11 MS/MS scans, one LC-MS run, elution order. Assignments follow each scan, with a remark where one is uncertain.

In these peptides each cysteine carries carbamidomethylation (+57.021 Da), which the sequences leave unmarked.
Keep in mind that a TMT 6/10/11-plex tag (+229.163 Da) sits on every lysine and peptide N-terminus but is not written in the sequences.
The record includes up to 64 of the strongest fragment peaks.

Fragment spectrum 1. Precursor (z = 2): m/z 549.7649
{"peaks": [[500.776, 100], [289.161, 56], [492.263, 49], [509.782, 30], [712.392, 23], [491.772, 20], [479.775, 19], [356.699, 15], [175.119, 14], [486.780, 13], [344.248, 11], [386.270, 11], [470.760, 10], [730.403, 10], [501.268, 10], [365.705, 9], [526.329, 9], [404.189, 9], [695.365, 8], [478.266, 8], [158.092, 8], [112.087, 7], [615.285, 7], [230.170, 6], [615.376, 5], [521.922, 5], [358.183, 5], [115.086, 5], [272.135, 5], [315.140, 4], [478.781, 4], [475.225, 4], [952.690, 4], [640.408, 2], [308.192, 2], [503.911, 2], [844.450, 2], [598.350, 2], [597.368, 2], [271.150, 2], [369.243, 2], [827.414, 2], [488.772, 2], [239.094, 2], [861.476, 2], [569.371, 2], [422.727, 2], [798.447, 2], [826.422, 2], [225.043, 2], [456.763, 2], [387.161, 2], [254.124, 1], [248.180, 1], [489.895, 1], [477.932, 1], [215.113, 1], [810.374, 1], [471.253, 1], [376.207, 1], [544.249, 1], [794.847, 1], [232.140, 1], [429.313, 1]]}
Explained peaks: 112.087 (R-NH3 immonium) | 158.092 (y1-NH3) | 175.119 (y1) | 215.113 (y2-NH3) | 230.170 (cleaved tag) | 232.140 (y2) | 271.150 (y3-H2O) | 272.135 (y3-NH3) | 289.161 (y3) | 356.699 (b5-H3PO4^2) | 386.270 (b1) | 387.161 (y4-NH3) | 404.189 (y4) | 429.313 (a2) | 475.225 (y5) | 500.776 (prec-H3PO4^2) | 526.329 (b3-H3PO4) | 544.249 (y6-H3PO4) | 597.368 (b4-H3PO4) | 615.285 (y7-H3PO4) | 712.392 (b5-H3PO4) | 810.374 (b5)
Call: RAS[+79.9663]ADGGR [secure]

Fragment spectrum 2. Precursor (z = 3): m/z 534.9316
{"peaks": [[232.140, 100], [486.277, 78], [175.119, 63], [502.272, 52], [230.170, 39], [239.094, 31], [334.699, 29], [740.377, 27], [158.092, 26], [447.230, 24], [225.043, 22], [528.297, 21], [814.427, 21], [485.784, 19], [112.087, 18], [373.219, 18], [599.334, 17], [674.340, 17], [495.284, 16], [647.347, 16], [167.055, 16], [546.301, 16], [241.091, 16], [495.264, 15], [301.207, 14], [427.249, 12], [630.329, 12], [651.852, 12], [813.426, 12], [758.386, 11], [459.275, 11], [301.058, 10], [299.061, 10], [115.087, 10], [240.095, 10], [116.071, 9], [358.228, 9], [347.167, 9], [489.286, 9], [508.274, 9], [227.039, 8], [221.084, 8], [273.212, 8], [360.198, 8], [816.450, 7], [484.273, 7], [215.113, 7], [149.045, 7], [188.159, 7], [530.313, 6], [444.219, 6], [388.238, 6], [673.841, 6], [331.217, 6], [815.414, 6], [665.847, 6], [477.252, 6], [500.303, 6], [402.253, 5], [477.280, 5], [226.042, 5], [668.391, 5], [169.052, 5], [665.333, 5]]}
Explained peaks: 112.087 (R-NH3 immonium) | 158.092 (y1-NH3) | 175.119 (y1) | 215.113 (y5-H2O^2) | 230.170 (cleaved tag) | 331.217 (b1) | 360.198 (y4) | 402.253 (b2) | 447.230 (y5) | 489.286 (b3) | 502.272 (prec-H3PO4^3) | 546.301 (y6) | 647.347 (y7) | 665.847 (b13-H3PO4^2)
Call: TASS[+79.9663]GSRTVSGGAR [uncertain]; or TASSGS[+79.9663]RTVSGGAR [uncertain]

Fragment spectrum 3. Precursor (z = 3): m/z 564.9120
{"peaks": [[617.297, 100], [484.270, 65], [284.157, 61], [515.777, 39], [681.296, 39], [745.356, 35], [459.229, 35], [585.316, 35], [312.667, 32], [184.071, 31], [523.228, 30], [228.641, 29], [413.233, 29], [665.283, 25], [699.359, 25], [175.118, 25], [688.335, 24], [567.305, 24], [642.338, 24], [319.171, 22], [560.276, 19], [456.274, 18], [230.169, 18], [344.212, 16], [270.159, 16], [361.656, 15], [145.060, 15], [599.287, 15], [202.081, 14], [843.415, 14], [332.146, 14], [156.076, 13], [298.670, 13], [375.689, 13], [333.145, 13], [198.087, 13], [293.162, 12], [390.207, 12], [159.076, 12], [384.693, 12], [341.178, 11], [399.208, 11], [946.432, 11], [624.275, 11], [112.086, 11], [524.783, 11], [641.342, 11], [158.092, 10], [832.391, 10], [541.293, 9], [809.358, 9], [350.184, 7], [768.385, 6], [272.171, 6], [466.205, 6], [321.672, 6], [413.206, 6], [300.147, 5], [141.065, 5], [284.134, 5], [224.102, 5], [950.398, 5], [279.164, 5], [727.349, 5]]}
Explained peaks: 112.086 (R-NH3 immonium) | 158.092 (y1-NH3) | 175.118 (y1) | 184.071 (internal GGS-H2O) | 202.081 (internal GGS) | 230.169 (cleaved tag) | 319.171 (y3) | 332.146 (y7-H2O^2) | 344.212 (b2) | 413.233 (b3-H3PO4) | 459.229 (y5-CH4SO) | 466.205 (y4) | 484.270 (b4-H3PO4) | 523.228 (y5) | 560.276 (y6-CH4SO) | 585.316 (b5-H3PO4) | 617.297 (y7-CH4SO) | 624.275 (y6) | 642.338 (b6-H3PO4) | 665.283 (b5-H2O) | 681.296 (y7) | 688.335 (y8-CH4SO) | 699.359 (b7-H3PO4) | 745.356 (y9-CH4SO) | 809.358 (y9) | 832.391 (y10-CH4SO) | 843.415 (b9-H3PO4) | 946.432 (y12-CH4SO)
Call: GGS[+79.9663]ATGGSGAGTGM[+15.9949]GSR [secure]

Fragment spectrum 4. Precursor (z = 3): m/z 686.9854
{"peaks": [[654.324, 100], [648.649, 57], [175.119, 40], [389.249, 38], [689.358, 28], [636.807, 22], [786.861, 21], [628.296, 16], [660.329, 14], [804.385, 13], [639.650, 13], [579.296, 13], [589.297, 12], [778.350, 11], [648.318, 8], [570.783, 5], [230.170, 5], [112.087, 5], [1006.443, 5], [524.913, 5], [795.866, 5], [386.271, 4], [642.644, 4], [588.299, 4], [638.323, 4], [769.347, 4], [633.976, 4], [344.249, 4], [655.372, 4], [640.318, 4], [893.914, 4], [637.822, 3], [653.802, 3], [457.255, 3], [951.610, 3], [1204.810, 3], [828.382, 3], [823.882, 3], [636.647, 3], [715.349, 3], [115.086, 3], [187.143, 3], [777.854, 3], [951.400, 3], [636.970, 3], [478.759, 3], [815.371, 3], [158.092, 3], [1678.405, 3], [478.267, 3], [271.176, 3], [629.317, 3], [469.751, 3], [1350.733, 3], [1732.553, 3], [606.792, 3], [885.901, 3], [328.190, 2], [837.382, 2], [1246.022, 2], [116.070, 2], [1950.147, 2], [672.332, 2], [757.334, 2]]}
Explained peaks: 112.087 (R-NH3 immonium) | 158.092 (y1-NH3) | 175.119 (y1) | 230.170 (cleaved tag) | 271.176 (y2-NH3) | 328.190 (b4-H3PO4^2) | 386.271 (b1) | 389.249 (y3) | 478.267 (b7-H3PO4^2) | 579.296 (b9-H3PO4^2) | 636.807 (b10-H3PO4^2) | 653.802 (y12^2) | 654.324 (prec-H3PO4^3) | 655.372 (b4-H3PO4) | 672.332 (y6-NH3) | 689.358 (y6) | 786.861 (b13-H3PO4^2) | 804.385 (y7) | 837.382 (b14-H3PO4^2) | 1006.443 (y9)
Call: RGET[+79.9663]SGRSDDNADTIR [secure]

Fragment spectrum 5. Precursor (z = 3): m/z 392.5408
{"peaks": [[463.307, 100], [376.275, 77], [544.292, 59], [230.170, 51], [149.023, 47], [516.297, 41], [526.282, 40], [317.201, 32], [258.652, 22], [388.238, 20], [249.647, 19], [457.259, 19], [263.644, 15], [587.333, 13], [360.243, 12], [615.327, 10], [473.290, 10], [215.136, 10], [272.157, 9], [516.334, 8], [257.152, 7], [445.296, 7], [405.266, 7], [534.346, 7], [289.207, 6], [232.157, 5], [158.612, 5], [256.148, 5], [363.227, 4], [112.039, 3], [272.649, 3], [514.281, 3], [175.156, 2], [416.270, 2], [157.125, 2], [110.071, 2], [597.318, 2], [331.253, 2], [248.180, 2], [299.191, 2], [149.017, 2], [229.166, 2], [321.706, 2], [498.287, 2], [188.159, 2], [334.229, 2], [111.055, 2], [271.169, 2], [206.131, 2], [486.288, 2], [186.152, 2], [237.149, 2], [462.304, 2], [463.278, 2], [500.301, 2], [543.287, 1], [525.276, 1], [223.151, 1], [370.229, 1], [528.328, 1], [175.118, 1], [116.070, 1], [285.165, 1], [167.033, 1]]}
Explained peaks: 223.151 (y2-H2O^2) | 230.170 (cleaved tag) | 232.157 (y2^2) | 289.207 (a1) | 317.201 (b1) | 360.243 (a2) | 370.229 (b2-H2O) | 376.275 (y1) | 388.238 (b2) | 445.296 (y2-H2O) | 457.259 (b3-H3PO4) | 463.307 (y2) | 516.334 (y3-H2O) | 534.346 (y3) | 544.292 (b4-H3PO4) | 615.327 (b5-H3PO4)
Call: SAS[+79.9663]SASK [favoured]; or SASS[+79.9663]ASK [outside chance]

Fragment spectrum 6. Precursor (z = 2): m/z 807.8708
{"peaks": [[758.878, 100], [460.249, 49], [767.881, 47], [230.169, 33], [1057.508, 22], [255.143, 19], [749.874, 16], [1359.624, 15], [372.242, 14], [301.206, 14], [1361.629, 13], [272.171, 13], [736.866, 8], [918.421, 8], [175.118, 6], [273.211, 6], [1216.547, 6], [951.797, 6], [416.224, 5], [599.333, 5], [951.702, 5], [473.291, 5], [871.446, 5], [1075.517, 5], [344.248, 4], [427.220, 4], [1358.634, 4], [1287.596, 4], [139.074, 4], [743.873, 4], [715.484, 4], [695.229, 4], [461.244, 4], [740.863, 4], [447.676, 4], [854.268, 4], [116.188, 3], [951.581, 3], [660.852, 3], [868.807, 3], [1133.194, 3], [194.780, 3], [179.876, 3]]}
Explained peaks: 175.118 (y1) | 230.169 (cleaved tag) | 255.143 (y2-NH3) | 272.171 (y2) | 273.211 (a1) | 301.206 (b1) | 344.248 (a2) | 372.242 (b2) | 460.249 (y4) | 473.291 (b3) | 599.333 (b5-H3PO4) | 758.878 (prec-H3PO4^2) | 871.446 (b9-H3PO4) | 918.421 (y10) | 1057.508 (b11-H3PO4) | 1216.547 (y14-H3PO4)
Call: AATGS[+79.9663]GAGSADSTPR [probable]

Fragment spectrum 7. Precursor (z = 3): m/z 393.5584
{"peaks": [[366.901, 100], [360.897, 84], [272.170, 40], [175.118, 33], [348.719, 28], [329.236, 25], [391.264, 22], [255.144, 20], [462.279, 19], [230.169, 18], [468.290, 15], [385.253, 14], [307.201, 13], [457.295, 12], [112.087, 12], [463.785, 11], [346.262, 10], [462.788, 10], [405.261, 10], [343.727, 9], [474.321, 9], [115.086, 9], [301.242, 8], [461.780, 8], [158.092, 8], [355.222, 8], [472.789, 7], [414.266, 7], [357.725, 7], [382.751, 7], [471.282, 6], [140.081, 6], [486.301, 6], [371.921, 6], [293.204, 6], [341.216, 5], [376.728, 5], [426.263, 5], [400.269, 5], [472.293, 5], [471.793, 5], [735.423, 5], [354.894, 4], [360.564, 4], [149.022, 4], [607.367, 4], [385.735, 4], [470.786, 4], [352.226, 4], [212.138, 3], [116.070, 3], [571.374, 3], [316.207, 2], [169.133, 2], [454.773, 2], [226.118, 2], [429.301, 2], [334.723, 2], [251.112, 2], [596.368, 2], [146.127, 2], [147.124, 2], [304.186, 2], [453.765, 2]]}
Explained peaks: 112.087 (R-NH3 immonium) | 158.092 (y1-NH3) | 175.118 (y1) | 230.169 (cleaved tag) | 255.144 (y2-NH3) | 272.170 (y2) | 301.242 (a1) | 307.201 (b3^2) | 329.236 (b1) | 348.719 (b4-H3PO4^2) | 360.897 (prec-H3PO4^3) | 376.728 (y6-H3PO4^2) | 385.253 (y3) | 405.261 (b5-H3PO4^2) | 429.301 (a2) | 457.295 (b2) | 468.290 (y4-H3PO4) | 596.368 (b3-NH3)
Call: VQRT[+79.9663]LPR [secure]

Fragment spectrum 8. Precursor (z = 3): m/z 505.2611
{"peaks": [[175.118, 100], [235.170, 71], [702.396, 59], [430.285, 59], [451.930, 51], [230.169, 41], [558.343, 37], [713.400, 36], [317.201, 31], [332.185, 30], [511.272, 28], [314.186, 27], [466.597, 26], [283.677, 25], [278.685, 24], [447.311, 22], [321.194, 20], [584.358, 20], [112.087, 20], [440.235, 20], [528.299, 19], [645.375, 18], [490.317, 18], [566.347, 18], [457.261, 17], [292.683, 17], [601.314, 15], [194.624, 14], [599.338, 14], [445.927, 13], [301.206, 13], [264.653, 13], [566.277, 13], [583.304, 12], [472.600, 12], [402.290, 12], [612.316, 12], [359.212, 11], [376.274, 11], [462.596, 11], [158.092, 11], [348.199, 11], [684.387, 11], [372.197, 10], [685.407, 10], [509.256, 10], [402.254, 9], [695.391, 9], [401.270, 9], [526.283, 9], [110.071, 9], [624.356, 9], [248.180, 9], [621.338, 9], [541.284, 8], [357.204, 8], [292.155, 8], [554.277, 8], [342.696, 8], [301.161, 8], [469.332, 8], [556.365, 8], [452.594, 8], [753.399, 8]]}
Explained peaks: 112.087 (R-NH3 immonium) | 158.092 (y1-NH3) | 175.118 (y1) | 194.624 (y3^2) | 230.169 (cleaved tag) | 301.161 (y6-H3PO4^2) | 317.201 (b1) | 402.290 (a2) | 430.285 (b2) | 457.261 (y4-H3PO4) | 472.600 (prec-H3PO4^3) | 558.343 (b3) | 601.314 (y6-H3PO4) | 621.338 (b11-H3PO4^2) | 645.375 (b4) | 684.387 (b5-H2O) | 702.396 (b5)
Call: SLQSGLGSS[+79.9663]GRR [favoured]; or SLQSGLGS[+79.9663]SGRR [outside chance]

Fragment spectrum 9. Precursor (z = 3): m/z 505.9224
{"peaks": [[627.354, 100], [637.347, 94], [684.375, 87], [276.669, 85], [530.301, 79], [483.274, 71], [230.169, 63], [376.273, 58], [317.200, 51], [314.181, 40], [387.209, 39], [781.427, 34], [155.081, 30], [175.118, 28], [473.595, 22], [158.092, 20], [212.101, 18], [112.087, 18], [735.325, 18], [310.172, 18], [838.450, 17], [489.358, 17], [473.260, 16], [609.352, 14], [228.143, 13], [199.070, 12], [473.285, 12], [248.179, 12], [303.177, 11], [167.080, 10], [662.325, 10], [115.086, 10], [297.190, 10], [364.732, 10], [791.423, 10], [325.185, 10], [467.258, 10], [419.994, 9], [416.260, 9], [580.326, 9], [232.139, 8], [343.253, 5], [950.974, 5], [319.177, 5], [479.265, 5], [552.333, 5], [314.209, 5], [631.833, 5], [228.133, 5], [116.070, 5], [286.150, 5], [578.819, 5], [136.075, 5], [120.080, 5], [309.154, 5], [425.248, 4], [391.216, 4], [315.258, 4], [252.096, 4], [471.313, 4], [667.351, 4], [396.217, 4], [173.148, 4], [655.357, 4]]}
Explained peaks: 112.087 (R-NH3 immonium) | 155.081 (internal PG) | 158.092 (y1-NH3) | 175.118 (y1) | 212.101 (internal GPG) | 228.133 (internal GGL) | 230.169 (cleaved tag) | 232.139 (y2) | 286.150 (y3-NH3) | 303.177 (y3) | 309.154 (internal PGPG) | 314.181 (y7^2) | 317.200 (b1) | 325.185 (internal PGGL) | 391.216 (y9^2) | 416.260 (y4) | 473.260 (prec-H3PO4^3) | 473.285 (y5) | 473.595 (prec-H3PO4^3 M+1) | 483.274 (b3-H3PO4) | 530.301 (y6) | 580.326 (b4-H3PO4) | 627.354 (y7) | 637.347 (b5-H3PO4) | 667.351 (y8-NH3) | 684.375 (y8) | 735.325 (b5) | 781.427 (y9) | 791.423 (b7-H3PO4) | 838.450 (y10)
Call: SPS[+79.9663]PGPGPGGLAGR [secure]

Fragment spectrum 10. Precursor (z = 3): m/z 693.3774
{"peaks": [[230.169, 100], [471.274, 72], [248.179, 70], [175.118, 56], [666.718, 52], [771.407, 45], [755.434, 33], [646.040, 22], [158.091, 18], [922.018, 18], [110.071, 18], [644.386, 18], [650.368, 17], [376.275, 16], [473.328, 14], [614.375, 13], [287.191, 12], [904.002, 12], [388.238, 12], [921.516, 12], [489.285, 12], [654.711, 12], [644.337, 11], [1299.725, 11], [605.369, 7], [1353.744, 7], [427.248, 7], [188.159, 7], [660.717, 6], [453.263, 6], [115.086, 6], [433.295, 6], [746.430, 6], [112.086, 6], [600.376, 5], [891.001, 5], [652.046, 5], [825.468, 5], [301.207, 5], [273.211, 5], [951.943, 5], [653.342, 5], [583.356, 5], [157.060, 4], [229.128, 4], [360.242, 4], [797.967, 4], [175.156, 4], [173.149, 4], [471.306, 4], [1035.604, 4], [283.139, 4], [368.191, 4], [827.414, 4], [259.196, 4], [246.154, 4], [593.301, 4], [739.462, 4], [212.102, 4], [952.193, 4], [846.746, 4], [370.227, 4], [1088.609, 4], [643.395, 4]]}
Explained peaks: 112.086 (R-NH3 immonium) | 158.091 (y1-NH3) | 175.118 (y1) | 229.128 (y2-NH3) | 230.169 (cleaved tag) | 246.154 (y2) | 259.196 (a1) | 287.191 (b1) | 360.242 (a2) | 368.191 (internal PGAAA) | 370.227 (b2-H2O) | 388.238 (b2) | 471.274 (b3-H3PO4) | 605.369 (b9-H3PO4^2) | 650.368 (y13^2) | 660.717 (prec-H3PO4^3) | 739.462 (internal PLGGGK) | 746.430 (y15-H2O^2) | 755.434 (y15^2) | 771.407 (y9) | 1299.725 (y13)
Call: GTT[+79.9663]PLGGGKPGAAAASAR [probable]

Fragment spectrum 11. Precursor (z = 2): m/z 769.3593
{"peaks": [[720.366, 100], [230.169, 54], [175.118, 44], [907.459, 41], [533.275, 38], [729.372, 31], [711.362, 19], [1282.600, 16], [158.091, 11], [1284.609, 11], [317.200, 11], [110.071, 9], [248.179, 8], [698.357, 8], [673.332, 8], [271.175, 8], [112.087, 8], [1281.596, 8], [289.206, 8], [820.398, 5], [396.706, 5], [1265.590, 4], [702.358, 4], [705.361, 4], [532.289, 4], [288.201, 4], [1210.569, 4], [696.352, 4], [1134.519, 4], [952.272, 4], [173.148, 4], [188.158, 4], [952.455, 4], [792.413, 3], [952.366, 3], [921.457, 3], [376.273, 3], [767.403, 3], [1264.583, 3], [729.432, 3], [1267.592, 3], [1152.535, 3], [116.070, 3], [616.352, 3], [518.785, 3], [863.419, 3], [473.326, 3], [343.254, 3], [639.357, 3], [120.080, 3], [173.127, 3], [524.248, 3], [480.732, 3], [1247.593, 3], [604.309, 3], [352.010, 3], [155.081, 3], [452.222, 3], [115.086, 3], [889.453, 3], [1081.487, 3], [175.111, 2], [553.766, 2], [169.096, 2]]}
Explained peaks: 112.087 (R-NH3 immonium) | 120.080 (F immonium) | 158.091 (y1-NH3) | 175.118 (y1) | 230.169 (cleaved tag) | 271.175 (y2-NH3) | 288.201 (y2) | 289.206 (a1) | 317.200 (b1) | 533.275 (b3) | 604.309 (b4) | 673.332 (b5-H3PO4) | 720.366 (prec-H3PO4^2) | 767.403 (y7) | 820.398 (b6-H3PO4) | 907.459 (y9-H3PO4) | 1152.535 (b10-H3PO4)
Call: STDAS[+79.9663]FTGSSLR [secure]

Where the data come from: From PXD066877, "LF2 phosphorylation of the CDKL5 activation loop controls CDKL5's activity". Sampled organism(s): Chlamydomonas reinhardtii. The protein sample was treated with trypsin for digestion. Fragmented by HCD.